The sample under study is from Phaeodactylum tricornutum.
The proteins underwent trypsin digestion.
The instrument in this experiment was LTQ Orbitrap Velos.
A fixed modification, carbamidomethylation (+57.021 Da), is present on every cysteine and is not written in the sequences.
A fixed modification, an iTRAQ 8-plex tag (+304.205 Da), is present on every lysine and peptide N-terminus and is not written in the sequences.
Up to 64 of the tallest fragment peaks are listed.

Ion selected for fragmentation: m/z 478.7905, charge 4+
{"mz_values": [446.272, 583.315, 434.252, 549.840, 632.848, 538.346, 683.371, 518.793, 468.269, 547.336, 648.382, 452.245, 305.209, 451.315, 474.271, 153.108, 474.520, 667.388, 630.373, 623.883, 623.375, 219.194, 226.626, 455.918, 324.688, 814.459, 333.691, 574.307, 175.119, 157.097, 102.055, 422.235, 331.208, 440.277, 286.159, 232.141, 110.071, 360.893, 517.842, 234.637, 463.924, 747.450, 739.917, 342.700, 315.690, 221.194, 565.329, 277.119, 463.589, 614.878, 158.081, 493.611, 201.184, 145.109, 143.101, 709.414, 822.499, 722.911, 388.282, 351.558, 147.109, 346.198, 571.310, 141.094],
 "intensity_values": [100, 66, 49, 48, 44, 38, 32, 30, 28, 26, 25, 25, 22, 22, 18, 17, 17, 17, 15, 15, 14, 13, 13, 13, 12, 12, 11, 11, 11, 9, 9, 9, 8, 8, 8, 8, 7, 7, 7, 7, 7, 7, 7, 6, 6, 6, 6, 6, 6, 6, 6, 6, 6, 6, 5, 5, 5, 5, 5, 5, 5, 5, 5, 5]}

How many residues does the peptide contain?
8 residues in total.

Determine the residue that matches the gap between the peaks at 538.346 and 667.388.
Taking the difference yields 129.042, in agreement with glutamate (E), residue mass 129.043.

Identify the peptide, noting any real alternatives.
- M[Oxidation]LTKFESK [0.99]

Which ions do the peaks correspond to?
| m/z | ion |
|---|---|
| 451.315 | y(1) |
| 538.346 | y(2) |
| 667.388 | y(3) |
| 814.459 | y(4) |
| 623.883 | y(5) 2+ |
| 452.245 | b(1) |
| 565.329 | b(2) |
| 549.840 | b(4) 2+ |
| 623.375 | b(5) 2+ |
| 614.878 | y(5)-H2O 2+ |
| 709.414 | internal KFE |
| 102.055 | E immonium |
| 305.209 | intact tag |